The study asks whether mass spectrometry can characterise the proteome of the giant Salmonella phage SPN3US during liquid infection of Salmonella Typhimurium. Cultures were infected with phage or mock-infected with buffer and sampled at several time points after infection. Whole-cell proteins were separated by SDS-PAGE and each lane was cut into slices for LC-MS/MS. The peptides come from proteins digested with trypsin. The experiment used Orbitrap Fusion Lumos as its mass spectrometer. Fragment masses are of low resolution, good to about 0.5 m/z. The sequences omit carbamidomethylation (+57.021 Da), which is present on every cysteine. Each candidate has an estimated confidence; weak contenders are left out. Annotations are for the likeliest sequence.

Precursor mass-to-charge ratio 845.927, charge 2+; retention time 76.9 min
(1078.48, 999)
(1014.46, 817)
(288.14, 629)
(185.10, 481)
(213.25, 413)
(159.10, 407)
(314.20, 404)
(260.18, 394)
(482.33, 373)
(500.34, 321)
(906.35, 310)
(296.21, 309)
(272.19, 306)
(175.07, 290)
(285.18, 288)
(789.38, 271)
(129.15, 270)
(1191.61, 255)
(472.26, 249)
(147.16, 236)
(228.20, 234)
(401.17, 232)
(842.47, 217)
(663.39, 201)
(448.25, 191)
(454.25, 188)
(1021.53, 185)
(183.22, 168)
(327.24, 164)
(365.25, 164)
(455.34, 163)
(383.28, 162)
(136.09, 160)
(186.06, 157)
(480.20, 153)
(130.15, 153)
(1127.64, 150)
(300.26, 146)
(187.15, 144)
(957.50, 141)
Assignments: W immonium = 159.10, y1 = 175.07, a2 = 185.10, b2 = 213.25, b3-H2O = 296.21, b3 = 314.20, a4 = 472.26, b4-H2O = 482.33, b4 = 500.34, y5 = 663.39, b8 = 842.47, y8 = 906.35, y9 = 1021.53, y10 = 1078.48, b11 = 1127.64, y11 = 1191.61
Proposed peptide: VITWIGN[Deamidated]GADVLM[Oxidation]ER, probability 0.98
Modifications: deamidation on N7 and oxidation on M13
Measured neutral mass: 1689.839 Da